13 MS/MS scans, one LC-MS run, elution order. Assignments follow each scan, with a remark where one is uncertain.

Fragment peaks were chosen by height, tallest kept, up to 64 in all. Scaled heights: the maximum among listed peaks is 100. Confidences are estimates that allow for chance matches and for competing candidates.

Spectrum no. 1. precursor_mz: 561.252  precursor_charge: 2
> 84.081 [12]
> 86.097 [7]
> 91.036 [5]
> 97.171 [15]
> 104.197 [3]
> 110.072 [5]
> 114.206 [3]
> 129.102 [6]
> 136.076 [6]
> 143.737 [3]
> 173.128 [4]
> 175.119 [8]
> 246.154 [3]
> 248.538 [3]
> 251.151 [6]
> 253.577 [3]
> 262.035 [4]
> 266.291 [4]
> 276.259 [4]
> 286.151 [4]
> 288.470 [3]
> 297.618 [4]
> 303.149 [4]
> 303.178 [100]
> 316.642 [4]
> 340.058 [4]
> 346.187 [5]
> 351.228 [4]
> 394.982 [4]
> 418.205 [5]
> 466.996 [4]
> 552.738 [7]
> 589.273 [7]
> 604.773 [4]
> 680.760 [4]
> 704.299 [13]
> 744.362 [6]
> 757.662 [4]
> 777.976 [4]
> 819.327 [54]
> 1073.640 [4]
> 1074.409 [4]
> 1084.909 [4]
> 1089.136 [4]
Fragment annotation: {"y1": 175.12, "y2": 303.18, "y3": 418.21, "b2": 346.19, "b4": 589.27, "b5": 704.30, "b6": 819.33, "y2-NH3": 286.15, "precursor-NH3++": 552.74, "immonium Y": 136.08}
Candidate: [Delta:H(2)C(2)]-YRQDDDQR
ID confidence: 80%

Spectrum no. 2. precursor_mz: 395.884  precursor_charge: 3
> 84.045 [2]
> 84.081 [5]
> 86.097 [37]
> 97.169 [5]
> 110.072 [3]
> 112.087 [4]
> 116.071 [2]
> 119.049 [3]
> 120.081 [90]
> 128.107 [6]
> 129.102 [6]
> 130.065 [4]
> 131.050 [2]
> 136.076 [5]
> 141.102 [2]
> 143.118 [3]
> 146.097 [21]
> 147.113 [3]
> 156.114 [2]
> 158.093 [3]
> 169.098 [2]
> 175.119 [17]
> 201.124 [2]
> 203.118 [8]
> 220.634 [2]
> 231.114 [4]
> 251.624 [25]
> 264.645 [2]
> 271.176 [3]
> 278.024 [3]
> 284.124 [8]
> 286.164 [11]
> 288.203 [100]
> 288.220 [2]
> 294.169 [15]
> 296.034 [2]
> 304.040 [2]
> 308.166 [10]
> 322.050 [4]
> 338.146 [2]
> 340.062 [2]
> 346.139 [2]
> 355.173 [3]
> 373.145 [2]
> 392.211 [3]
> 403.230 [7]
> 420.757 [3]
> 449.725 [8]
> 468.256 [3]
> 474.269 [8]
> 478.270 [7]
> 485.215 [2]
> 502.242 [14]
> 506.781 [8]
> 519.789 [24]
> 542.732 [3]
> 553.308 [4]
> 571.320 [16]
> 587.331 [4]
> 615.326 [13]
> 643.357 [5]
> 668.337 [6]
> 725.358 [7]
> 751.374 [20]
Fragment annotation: {"y1": 175.12, "y2": 288.20, "y3": 403.23, "y4": 474.27, "y5": 571.32, "y5++": 286.16, "y7++": 420.76, "y8++": 478.27, "y9++": 506.78, "b2": 231.11, "b3": 346.14, "b4": 502.24, "b4++": 251.62, "b5": 615.33, "b5++": 308.17, "b7++": 392.21, "b8++": 449.73, "y1-NH3": 158.09, "y2-NH3": 271.18, "y5-H2O": 553.31, "b4-NH3": 485.22, "a1": 146.10, "a2": 203.12, "a5": 587.33, "internal PA-CO": 141.10, "internal PA": 169.10, "internal PAD": 284.12, "immonium L/I": 86.10, "immonium R-NH3": 112.09, "immonium F": 120.08}
Candidate: [Delta:H(2)C(2)]-FGDRIPADIR
ID confidence: 85%
Calculated mass: 1184.6302 Da; Cleavages seen: 9 of 9

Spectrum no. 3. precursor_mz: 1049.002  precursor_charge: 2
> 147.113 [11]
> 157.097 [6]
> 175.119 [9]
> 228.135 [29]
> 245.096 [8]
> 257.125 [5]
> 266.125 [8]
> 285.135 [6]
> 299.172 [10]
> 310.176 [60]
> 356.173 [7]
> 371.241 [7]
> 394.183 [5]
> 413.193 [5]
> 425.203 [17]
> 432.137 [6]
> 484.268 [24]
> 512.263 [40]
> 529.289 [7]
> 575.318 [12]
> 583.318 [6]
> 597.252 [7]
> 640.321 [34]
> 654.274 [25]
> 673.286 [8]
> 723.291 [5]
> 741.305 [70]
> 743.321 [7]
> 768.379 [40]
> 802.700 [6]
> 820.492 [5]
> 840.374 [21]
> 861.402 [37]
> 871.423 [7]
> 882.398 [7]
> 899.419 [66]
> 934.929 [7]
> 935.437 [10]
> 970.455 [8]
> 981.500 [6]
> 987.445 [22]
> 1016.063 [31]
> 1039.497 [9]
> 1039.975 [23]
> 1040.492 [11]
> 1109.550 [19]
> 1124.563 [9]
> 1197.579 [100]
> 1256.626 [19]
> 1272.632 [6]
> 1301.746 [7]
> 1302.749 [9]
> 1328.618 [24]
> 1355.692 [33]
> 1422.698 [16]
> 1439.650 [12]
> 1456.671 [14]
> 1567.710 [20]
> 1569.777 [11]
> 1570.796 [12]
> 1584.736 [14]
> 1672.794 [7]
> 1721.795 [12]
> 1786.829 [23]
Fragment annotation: {"y1": 147.11, "y2": 310.18, "y3": 425.20, "y5": 597.25, "y6": 654.27, "y7": 741.31, "y8": 840.37, "y9": 987.45, "y11": 1197.58, "y12": 1328.62, "y13": 1456.67, "y14": 1584.74, "y15": 1721.80, "y15++": 861.40, "y16++": 934.93, "y17++": 970.46, "b2": 157.10, "b3": 228.14, "b5": 512.26, "b6": 640.32, "b7": 768.38, "b8": 899.42, "b10": 1109.55, "b11": 1256.63, "b12": 1355.69, "b17": 1786.83, "y7-H2O": 723.29, "y13-NH3": 1439.65, "y14-NH3": 1567.71, "b8-NH3": 882.40, "a5": 484.27, "a8": 871.42, "precursor-H2O++": 1039.50, "internal QQ": 257.13, "internal HQ": 266.13, "internal FH": 285.14, "internal AFH": 356.17, "internal HQQ": 394.18, "internal FHQ": 413.19, "y16++ iso1": 935.44}
Candidate: GVAFHQQMPLFVSGGDDYK with an M+1 precursor
ID confidence: 99%
Molecular formula: C95H138N24O28S; Calculated mass: 2094.9833 Da; Cleavages seen: 15 of 18; Protein's organism: Drosophila melanogaster

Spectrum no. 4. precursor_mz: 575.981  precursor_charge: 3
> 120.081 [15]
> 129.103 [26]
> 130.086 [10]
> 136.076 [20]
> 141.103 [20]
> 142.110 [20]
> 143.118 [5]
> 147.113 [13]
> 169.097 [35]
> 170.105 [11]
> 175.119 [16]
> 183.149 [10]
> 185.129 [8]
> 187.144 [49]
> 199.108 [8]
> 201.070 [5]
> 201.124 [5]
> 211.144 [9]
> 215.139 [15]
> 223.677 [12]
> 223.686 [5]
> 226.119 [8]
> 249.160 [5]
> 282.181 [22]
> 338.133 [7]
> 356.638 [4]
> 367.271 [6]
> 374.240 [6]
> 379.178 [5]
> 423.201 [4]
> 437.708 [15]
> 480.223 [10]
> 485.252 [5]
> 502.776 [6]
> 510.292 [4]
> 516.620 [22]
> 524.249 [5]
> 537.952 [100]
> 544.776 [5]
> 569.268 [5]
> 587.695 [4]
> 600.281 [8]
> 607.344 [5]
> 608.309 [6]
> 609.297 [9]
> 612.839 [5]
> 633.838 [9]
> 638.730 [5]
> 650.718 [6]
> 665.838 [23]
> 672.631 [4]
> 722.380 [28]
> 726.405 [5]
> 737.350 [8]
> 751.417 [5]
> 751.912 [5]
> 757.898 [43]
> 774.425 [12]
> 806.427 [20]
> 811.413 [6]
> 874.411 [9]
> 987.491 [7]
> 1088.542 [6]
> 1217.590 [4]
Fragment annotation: {"y1": 147.11, "y3": 374.24, "y5": 608.31, "y6": 737.35, "y7": 874.41, "y7++": 437.71, "y8": 987.49, "y9": 1088.54, "y9++": 544.78, "y10": 1217.59, "y10++": 609.30, "y11++": 665.84, "y12++": 722.38, "y13++": 757.90, "y14++": 806.43, "y14+++": 537.95, "b2": 211.14, "b3": 282.18, "y1-H2O": 129.10, "y1-NH3": 130.09, "y11-CH4SO++": 633.84, "y14-CH4SO++": 774.43, "a2": 183.15}
Candidate: IPALLETIHESM[Oxidation]LNK with an M+1 precursor
ID confidence: 99%
Molecular formula: C76H129N19O24S; Calculated mass: 1723.9179 Da; Cleavages seen: 12 of 14

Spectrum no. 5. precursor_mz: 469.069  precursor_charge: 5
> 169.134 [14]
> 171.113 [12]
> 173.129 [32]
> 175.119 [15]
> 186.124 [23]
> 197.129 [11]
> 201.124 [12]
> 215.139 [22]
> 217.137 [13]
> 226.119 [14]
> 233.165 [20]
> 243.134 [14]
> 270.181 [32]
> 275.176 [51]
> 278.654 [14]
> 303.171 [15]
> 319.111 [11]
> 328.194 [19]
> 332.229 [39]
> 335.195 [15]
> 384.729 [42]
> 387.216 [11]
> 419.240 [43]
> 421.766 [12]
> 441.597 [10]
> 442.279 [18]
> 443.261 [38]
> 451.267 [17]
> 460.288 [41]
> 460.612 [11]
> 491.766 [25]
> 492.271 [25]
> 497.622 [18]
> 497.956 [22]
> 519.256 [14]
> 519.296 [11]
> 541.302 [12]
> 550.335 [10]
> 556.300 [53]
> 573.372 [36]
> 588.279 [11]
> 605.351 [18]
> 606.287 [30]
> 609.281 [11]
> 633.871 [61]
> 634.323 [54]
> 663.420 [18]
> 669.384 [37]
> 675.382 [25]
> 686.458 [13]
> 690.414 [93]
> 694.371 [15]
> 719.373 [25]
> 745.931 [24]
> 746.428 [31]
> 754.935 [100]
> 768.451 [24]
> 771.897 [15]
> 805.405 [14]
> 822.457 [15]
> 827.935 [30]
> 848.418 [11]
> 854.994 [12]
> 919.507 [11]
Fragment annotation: {"y3": 332.23, "y4": 460.29, "y5": 573.37, "y6": 686.46, "y10++": 633.87, "y11++": 690.41, "y11+++": 460.61, "y12++": 754.94, "y14++": 854.99, "y15++": 919.51, "b6": 719.37, "b13++": 827.94, "y4-H2O": 442.28, "y4-NH3": 443.26, "y12-H2O++": 745.93, "y12-NH3++": 746.43, "internal NKFE": 519.26}
Candidate: LNKFESLELC[Nethylmaleimide]RPVLLQGKK with an M+1 precursor
ID confidence: 99%
Molecular formula: C106H178N28O29S; Calculated mass: 2339.3035 Da; Cleavages seen: 10 of 18; Protein's organism: Drosophila melanogaster

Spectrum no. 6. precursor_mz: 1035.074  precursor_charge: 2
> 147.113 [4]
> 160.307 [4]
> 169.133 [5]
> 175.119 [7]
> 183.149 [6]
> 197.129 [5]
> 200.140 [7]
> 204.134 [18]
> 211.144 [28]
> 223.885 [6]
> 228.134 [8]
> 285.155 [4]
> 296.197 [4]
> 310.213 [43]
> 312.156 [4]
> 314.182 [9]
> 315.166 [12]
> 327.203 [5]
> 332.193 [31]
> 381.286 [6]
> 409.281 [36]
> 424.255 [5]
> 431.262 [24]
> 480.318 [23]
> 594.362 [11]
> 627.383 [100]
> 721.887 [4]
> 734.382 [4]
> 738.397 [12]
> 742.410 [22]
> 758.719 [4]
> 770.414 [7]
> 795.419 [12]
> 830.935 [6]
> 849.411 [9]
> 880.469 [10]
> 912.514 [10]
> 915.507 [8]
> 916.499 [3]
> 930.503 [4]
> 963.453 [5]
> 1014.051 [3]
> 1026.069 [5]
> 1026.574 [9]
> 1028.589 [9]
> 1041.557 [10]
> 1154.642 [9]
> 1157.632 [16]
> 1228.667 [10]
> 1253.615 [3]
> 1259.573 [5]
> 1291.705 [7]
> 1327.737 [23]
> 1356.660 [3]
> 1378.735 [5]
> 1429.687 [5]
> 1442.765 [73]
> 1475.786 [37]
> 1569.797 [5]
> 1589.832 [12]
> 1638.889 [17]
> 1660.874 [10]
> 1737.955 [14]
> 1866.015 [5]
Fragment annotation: {"y1": 147.11, "y2": 204.13, "y3": 332.19, "y4": 431.26, "y6": 627.38, "y7": 742.41, "y9": 912.51, "y10": 1041.56, "y11": 1154.64, "y12": 1291.71, "y13": 1378.74, "y14": 1475.79, "y14++": 738.40, "y15": 1589.83, "y15++": 795.42, "y16": 1660.87, "y16++": 830.94, "y17++": 880.47, "b2": 211.14, "b3": 310.21, "b4": 409.28, "b5": 480.32, "b6": 594.36, "b9": 915.51, "b10": 1028.59, "b11": 1157.63, "b12": 1228.67, "b13": 1327.74, "b14": 1442.77, "b14++": 721.89, "b15++": 770.41, "b16": 1638.89, "b17": 1737.96, "b18": 1866.02, "y3-H2O": 314.18, "y3-NH3": 315.17, "a2": 183.15, "a4": 381.29, "precursor-H2O++": 1026.07, "internal PV-CO": 169.13, "internal PV": 197.13, "internal VQ-CO": 200.14, "internal VQ": 228.13, "internal VAN": 285.16, "internal PVV": 296.20, "internal VDP": 312.16, "internal VVQ": 327.20, "internal PVVQ": 424.26, "precursor-H2O++ iso1": 1026.57}
Candidate: [Delta:H(2)C(2)]-LAVVANPSHLEAVDPVVQGK
ID confidence: 85%
Calculated mass: 2068.1317 Da; Cleavages seen: 18 of 19; Protein's organism: Drosophila melanogaster

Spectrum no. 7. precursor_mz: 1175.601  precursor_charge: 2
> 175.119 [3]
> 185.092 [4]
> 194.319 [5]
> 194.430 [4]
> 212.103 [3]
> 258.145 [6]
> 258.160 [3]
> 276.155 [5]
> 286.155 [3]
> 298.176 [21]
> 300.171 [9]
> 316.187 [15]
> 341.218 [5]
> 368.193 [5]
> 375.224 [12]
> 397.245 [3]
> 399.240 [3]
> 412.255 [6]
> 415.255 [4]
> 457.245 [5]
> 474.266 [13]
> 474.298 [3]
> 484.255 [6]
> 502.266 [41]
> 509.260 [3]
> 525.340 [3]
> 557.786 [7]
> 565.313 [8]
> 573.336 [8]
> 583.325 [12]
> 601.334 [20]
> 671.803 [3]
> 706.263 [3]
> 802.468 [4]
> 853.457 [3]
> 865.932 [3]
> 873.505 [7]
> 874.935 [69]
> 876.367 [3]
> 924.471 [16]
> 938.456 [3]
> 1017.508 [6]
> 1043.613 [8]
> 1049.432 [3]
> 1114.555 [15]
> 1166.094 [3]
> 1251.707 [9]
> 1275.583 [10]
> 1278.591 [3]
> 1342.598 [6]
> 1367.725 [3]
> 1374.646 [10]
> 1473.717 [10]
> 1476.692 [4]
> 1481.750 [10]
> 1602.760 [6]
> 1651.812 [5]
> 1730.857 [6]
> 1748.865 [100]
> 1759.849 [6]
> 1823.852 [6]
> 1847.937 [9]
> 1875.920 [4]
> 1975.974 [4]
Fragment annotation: {"y2": 276.16, "y3": 375.22, "y4": 474.30, "y7": 802.47, "y8": 873.51, "y10": 1043.61, "y12": 1251.71, "y15": 1651.81, "y16": 1748.87, "y16++": 874.94, "y17": 1847.94, "y17++": 924.47, "y18++": 1017.51, "b3": 316.19, "b4": 502.27, "b5": 601.33, "b13": 1476.69, "b17": 1875.92, "b17++": 938.46, "y2-H2O": 258.15, "y16-H2O": 1730.86, "y16-H2O++": 865.93, "b2-H2O": 185.09, "b3-H2O": 298.18, "b4-H2O": 484.26, "b5-H2O": 583.33, "a5": 573.34, "precursor-H2O++": 1166.09, "internal WV-CO": 258.16, "internal WV": 286.16, "internal LW": 300.17, "internal LWV": 399.24, "internal PGC[Nethylmaleimide]DHA": 706.26}
Candidate: TTLWVPGC[Nethylmaleimide]DHAGIATQVVVEK with an M+1 precursor
ID confidence: 99%
Molecular formula: C105H165N27O32S; Calculated mass: 2348.1835 Da; Cleavages seen: 11 of 20

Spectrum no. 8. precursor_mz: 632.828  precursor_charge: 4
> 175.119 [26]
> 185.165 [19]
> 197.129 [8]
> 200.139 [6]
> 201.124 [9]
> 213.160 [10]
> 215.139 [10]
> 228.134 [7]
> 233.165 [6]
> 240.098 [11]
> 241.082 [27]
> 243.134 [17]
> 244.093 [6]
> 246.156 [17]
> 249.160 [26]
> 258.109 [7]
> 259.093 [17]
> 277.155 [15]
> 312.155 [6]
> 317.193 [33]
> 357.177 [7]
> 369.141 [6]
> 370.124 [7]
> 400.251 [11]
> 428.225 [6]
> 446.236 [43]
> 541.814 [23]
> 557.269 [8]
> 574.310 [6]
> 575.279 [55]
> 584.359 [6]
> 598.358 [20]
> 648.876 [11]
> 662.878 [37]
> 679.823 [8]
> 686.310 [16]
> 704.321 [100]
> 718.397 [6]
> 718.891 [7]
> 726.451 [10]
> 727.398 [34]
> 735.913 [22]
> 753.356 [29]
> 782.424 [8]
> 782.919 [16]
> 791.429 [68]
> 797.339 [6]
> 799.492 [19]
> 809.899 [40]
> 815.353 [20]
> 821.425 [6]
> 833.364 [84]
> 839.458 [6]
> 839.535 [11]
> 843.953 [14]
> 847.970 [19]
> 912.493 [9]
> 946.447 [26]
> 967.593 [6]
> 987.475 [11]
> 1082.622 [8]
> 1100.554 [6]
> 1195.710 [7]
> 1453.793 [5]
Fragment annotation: {"y1": 175.12, "y2": 246.16, "y3": 317.19, "y4": 446.24, "y5": 575.28, "y6": 704.32, "y7": 833.36, "y8": 946.45, "b6": 726.45, "b7": 839.54, "b8": 967.59, "b9": 1082.62, "b9++": 541.81, "b10": 1195.71, "b10++": 598.36, "b11++": 662.88, "b12": 1453.79, "b12++": 727.40, "b13++": 791.43, "b14++": 847.97, "b15++": 912.49, "y4-H2O": 428.23, "y5-H2O": 557.27, "y6-H2O": 686.31, "y7-H2O": 815.35, "b12-H2O++": 718.40, "b12-NH3++": 718.89, "b13-H2O++": 782.42, "b13-NH3++": 782.92, "b14-NH3++": 839.46, "internal LN-CO": 200.14, "internal LE-CO": 215.14, "internal LN": 228.13, "internal EQ-H2O": 240.10, "internal EE-H2O": 241.08, "internal LE": 243.13, "internal QD": 244.09, "internal EQ": 258.11, "internal EE": 259.09, "internal ELN": 357.18}
Candidate: KKLELNIQDLEEQLEEEEAAR with an M+1 precursor
ID confidence: 99%
Molecular formula: C107H179N29O41; Calculated mass: 2526.2813 Da; Cleavages seen: 15 of 20

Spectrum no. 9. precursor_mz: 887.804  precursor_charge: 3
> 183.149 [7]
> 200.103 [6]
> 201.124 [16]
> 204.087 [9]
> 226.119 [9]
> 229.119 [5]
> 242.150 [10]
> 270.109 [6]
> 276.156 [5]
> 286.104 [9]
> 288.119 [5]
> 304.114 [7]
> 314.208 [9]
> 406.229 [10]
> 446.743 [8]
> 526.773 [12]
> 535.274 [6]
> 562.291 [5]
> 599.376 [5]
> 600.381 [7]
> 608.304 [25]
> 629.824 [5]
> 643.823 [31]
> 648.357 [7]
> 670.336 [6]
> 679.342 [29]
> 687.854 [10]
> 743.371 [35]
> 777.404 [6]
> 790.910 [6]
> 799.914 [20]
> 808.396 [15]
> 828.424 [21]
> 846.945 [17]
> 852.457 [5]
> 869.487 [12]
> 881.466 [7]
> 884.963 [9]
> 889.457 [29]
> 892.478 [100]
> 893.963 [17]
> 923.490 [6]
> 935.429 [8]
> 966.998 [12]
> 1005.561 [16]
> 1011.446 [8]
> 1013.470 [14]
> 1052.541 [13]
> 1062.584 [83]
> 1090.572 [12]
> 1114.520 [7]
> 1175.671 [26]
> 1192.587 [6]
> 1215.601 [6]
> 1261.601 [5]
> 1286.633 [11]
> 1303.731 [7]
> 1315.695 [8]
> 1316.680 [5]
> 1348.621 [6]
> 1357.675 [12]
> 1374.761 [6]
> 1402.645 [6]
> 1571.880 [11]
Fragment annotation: {"y4": 406.23, "y5": 535.27, "y6": 648.36, "y8": 892.48, "y8++": 446.74, "y9": 1005.56, "y10": 1062.58, "y11": 1175.67, "y12": 1303.73, "y13": 1374.76, "b8": 852.46, "b9": 923.49, "b10": 1052.54, "b10++": 526.77, "b11": 1215.60, "b11++": 608.30, "b12": 1286.63, "b12++": 643.82, "b13": 1357.68, "b13++": 679.34, "b14++": 743.37, "b15++": 799.91, "b16++": 828.42, "b17++": 884.96, "y2-NH3": 201.12, "b13-H2O++": 670.34, "b15-H2O++": 790.91, "precursor-H2O+++": 881.47, "internal AQ": 200.10, "internal QL": 242.15}
Candidate: KVVDHTTAAEYAAQLGIPFLETSAK with an M+1 precursor
ID confidence: 99%
Molecular formula: C120H190N30O38; Calculated mass: 2659.3857 Da; Cleavages seen: 13 of 24; Protein's organism: Drosophila melanogaster

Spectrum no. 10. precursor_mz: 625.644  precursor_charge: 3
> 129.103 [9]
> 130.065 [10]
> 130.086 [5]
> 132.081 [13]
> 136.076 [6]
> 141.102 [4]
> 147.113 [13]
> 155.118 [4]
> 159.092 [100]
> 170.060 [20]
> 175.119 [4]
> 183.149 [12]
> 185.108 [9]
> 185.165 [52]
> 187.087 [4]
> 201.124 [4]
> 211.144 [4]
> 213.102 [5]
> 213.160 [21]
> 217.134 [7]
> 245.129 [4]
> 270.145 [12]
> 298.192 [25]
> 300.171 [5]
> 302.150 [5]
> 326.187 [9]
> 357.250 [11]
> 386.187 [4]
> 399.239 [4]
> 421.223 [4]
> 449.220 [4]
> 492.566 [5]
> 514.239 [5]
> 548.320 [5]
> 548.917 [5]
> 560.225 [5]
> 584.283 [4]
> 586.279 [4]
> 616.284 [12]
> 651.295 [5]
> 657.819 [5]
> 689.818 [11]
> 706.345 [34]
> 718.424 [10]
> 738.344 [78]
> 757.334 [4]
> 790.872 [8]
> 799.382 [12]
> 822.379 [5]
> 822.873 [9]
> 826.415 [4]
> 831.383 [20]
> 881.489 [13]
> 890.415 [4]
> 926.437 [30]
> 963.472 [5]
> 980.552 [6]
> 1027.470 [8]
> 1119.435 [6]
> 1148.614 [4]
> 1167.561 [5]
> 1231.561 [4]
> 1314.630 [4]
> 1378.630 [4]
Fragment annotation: {"y1": 147.11, "y3": 357.25, "y7": 890.42, "y8": 1027.47, "y8++": 514.24, "y10": 1231.56, "y10++": 616.28, "y11": 1378.63, "y11++": 689.82, "y12++": 738.34, "y12+++": 492.57, "y13++": 831.38, "b2": 213.16, "b3": 399.24, "y1-H2O": 129.10, "y1-NH3": 130.09, "y7-CH4SO": 826.42, "y8-CH4SO": 963.47, "y10-CH4SO": 1167.56, "y10-CH4SO++": 584.28, "y11-CH4SO": 1314.63, "y11-CH4SO++": 657.82, "y12-CH4SO++": 706.35, "y13-CH4SO++": 799.38, "y13-H2O++": 822.38, "y13-NH3++": 822.87, "a2": 185.17, "internal PI-CO": 183.15, "internal PI": 211.14, "internal PF-CO": 217.13, "internal PF": 245.13, "internal LW": 300.17, "internal PFG": 302.15, "internal PFGF": 449.22, "internal PFGFH": 586.28, "immonium W": 159.09}
Candidate: VLWPFGFHC[Nethylmaleimide]TGM[Oxidation]PIK with an M+1 precursor
ID confidence: 99%
Molecular formula: C90H128N20O20S2; Calculated mass: 1872.9055 Da; Cleavages seen: 8 of 14

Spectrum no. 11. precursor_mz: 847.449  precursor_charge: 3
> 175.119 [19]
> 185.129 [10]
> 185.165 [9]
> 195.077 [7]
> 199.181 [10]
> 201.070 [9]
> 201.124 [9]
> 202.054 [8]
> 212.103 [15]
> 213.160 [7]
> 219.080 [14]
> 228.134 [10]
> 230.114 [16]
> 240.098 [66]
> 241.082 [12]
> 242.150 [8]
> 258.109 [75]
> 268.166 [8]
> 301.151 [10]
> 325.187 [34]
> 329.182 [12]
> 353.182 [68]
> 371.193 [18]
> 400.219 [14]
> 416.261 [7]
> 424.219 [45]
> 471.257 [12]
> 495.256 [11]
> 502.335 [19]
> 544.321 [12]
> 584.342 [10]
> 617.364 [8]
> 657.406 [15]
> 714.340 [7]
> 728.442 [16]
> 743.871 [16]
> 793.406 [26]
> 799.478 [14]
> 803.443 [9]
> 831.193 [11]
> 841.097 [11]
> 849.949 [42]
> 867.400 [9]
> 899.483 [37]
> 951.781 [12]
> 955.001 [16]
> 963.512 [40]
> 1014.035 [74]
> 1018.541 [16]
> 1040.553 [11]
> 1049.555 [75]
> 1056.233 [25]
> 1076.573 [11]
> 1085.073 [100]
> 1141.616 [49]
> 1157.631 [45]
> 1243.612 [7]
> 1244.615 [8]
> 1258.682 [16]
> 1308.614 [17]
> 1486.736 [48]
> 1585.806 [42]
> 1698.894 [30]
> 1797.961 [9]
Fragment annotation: {"y1": 175.12, "y4": 502.34, "y5": 617.36, "y6": 803.44, "y9": 1157.63, "y10": 1258.68, "y11": 1486.74, "y11++": 743.87, "y12": 1585.81, "y12++": 793.41, "y13": 1698.89, "y13++": 849.95, "y14": 1797.96, "y14++": 899.48, "y15++": 963.51, "y16++": 1014.04, "y17++": 1049.56, "y18++": 1085.07, "y19++": 1141.62, "b2": 258.11, "b3": 371.19, "y15-NH3++": 955.00, "y17-H2O++": 1040.55, "b2-H2O": 240.10, "b2-NH3": 241.08, "b3-H2O": 353.18, "b4-H2O": 424.22, "b5-H2O": 495.26, "a2": 230.11, "internal IA": 185.13, "internal VI-CO": 185.17, "internal VI": 213.16, "internal QV": 228.13, "internal QI": 242.15, "internal ATQ": 301.15, "internal TQV": 329.18, "internal ATQV": 400.22}
Candidate: EQIAATQVIVC[Nethylmaleimide]TPEKWDIITR with an M+1 precursor
ID confidence: 99%
Molecular formula: C113H183N29O35S; Calculated mass: 2538.3152 Da; Cleavages seen: 15 of 20; Protein's organism: Drosophila melanogaster

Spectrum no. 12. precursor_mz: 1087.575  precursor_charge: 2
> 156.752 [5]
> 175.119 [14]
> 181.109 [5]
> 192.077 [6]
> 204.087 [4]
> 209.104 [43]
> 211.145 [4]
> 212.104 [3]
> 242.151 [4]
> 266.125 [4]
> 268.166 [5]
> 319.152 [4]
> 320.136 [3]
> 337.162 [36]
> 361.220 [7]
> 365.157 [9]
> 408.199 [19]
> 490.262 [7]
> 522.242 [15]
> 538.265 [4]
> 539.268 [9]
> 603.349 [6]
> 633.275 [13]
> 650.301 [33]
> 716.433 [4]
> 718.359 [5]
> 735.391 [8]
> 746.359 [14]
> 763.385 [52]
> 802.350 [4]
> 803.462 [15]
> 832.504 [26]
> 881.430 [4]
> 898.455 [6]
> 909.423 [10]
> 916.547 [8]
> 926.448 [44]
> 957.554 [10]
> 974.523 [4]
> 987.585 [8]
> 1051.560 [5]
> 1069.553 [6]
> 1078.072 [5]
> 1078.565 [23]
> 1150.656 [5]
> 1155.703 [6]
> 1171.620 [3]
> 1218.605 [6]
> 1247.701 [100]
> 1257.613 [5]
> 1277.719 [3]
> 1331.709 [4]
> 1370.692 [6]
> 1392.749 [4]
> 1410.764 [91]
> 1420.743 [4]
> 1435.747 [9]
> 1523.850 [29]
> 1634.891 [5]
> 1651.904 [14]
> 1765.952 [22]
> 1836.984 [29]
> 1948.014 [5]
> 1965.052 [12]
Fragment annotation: {"y1": 175.12, "y3": 361.22, "y4": 490.26, "y5": 603.35, "y6": 716.43, "y7": 803.46, "y8": 916.55, "y9": 987.59, "y10": 1150.66, "y11": 1247.70, "y12": 1410.76, "y13": 1523.85, "y14": 1651.90, "y15": 1765.95, "y16": 1836.98, "y17": 1965.05, "y18++": 1051.56, "b2": 209.10, "b3": 337.16, "b4": 408.20, "b5": 522.24, "b6": 650.30, "b7": 763.39, "b8": 926.45, "b11": 1257.61, "b12": 1370.69, "y12-H2O": 1392.75, "y14-NH3": 1634.89, "y17-NH3": 1948.01, "b3-H2O": 319.15, "b3-NH3": 320.14, "b6-NH3": 633.28, "b7-NH3": 746.36, "b8-NH3": 909.42, "b16-NH3++": 898.46, "a2": 181.11, "a7": 735.39, "precursor-H2O++": 1078.07, "precursor-NH3++": 1078.57, "internal QI": 242.15, "internal HQ": 266.13}
Candidate: AHQANQIYPYAISLIESVR with an M+1 precursor
ID confidence: 99%
Molecular formula: C98H153N27O29; Calculated mass: 2172.1328 Da; Cleavages seen: 17 of 18; Protein's organism: Drosophila melanogaster

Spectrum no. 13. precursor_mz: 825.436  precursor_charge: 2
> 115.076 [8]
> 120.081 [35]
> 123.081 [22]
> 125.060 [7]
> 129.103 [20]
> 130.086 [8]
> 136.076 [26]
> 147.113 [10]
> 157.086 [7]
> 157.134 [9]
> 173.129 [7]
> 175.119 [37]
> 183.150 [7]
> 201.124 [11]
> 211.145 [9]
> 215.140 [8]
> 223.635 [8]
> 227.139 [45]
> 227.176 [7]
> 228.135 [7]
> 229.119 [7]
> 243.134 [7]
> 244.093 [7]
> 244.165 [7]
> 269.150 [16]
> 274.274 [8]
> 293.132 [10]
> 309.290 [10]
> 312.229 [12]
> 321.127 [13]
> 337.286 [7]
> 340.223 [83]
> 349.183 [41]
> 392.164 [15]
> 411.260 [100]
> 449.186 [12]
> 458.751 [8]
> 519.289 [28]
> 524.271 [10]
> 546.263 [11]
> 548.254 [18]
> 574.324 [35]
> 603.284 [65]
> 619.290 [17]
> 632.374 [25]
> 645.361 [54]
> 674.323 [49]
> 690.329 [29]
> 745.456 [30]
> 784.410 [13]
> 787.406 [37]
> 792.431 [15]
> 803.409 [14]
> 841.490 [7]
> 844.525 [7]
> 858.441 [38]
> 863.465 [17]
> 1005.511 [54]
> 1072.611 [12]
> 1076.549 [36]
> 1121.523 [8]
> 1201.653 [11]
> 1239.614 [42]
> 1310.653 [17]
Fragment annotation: {"y1": 175.12, "y4": 546.26, "y5": 603.28, "y6": 674.32, "y7": 787.41, "y8": 858.44, "y9": 1005.51, "y10": 1076.55, "y11": 1239.61, "y12": 1310.65, "b2": 227.14, "b3": 340.22, "b4": 411.26, "b5": 574.32, "b6": 645.36, "b7": 792.43, "b8": 863.47, "a3": 312.23, "internal LL": 227.18, "immonium F": 120.08, "immonium Y": 136.08}
Candidate: [Acetyl]-ALLAYAFALAGNQER
ID confidence: 90%
Molecular formula: C75H116N20O22; Calculated mass: 1648.8573 Da; Cleavages seen: 11 of 14; Protein's organism: Bos taurus

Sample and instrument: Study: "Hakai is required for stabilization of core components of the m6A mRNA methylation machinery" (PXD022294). The material is from Drosophila melanogaster. Proteins were proteolysed with trypsin. Instrument and fragmentation method: Q Exactive Plus, HCD.